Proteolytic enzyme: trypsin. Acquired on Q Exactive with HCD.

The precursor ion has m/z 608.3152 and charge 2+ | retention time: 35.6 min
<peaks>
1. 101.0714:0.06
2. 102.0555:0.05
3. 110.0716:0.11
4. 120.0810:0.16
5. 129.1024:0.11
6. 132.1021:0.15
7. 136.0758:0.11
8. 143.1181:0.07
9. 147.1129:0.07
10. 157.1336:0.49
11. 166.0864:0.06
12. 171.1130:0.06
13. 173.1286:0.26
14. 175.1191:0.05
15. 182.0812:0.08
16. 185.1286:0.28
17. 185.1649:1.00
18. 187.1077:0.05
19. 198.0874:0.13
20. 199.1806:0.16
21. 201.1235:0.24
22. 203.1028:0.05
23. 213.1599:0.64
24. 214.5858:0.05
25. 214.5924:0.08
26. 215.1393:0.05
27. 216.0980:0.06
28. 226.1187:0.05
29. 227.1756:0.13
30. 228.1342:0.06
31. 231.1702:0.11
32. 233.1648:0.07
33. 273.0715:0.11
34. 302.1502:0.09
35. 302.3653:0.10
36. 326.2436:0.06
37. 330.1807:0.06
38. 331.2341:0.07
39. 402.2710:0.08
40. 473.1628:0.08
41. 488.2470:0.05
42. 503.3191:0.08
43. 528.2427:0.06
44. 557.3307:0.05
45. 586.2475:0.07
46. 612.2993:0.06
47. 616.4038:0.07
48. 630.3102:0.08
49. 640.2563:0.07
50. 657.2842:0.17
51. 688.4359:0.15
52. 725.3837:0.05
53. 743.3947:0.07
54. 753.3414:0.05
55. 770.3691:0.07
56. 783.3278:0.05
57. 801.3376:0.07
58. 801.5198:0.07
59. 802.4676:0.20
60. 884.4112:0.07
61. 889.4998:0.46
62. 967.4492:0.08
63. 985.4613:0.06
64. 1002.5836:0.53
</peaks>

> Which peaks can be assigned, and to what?
  132.1021 y1 +L
  231.1702 y2 +V
  185.1286 b2 +AI
  528.2427 b5 +NND
  657.2842 b6 +E
  770.3691 b7 +I
  884.4112 b8 +N
  985.4613 b9 +T
  213.1599 y2-H2O
  640.2563 b6-NH3
  753.3414 b7-NH3
  967.4492 b9-H2O
  157.1336 a2
  102.0555 E immonium

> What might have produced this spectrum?
AINNDEINTVL [99%]

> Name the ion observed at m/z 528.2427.
For m/z 528.2427, the assignment is b5: the first 5 residues (AINND), charge 1+.

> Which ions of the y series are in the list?
y1 and y2.

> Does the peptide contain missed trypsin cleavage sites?
No, none.

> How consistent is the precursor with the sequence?
The expected m/z is 608.3144, making the error +1.3 ppm.